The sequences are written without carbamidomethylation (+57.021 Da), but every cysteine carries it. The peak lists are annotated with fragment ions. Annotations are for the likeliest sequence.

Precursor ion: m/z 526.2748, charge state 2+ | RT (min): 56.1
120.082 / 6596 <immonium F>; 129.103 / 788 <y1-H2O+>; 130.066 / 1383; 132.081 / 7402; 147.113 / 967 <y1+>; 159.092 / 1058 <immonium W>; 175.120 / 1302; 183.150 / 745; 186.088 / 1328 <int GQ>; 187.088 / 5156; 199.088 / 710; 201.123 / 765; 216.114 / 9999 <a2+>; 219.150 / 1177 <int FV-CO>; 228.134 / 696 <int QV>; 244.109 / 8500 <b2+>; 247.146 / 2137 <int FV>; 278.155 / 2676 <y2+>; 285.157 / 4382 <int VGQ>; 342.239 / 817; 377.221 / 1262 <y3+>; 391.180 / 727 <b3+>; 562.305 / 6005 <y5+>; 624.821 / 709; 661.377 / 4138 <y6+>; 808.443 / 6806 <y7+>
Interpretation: GWFVGQVMK
Match probability: 0.99
Next best: none found
Modified residues: none | Bond coverage: 6 of 8 | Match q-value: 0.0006 | Source protein: Aspartyl/glutamyl-tRNA(Asn/Gln) amidotransferase subunit B (gatB, Q57DK8) | Protein positions: 469-477 | Order not fixed by the main ion series: G1-W2, G5-Q6

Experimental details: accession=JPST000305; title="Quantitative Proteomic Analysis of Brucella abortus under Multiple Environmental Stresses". Sample organism: Brucella abortus. Brucella abortus was exposed for 3 h to seven single stresses (serum, nutrient starvation, acid/heat/salt/osmotic, peroxide/nitric oxide, oxygen deficiency, iron limitation, polymyxin B) and a combined multi-stress, then compared with a control grown in tryptic soy broth. Label-free proteomics quantified the proteome changes, with two biological and two technical replicates per condition. Cells were washed, sonicated in lysis buffer, then proteins were reduced, alkylated and trypsin-digested in solution. Nano-LC C18, 195 min gradient, Q Exactive HF, data-dependent top-15 HCD, label-free quantification with Proteome Discoverer/SEQUEST. Conditions of this sample: strain: 104-M; material: cells. The sample was digested using trypsin.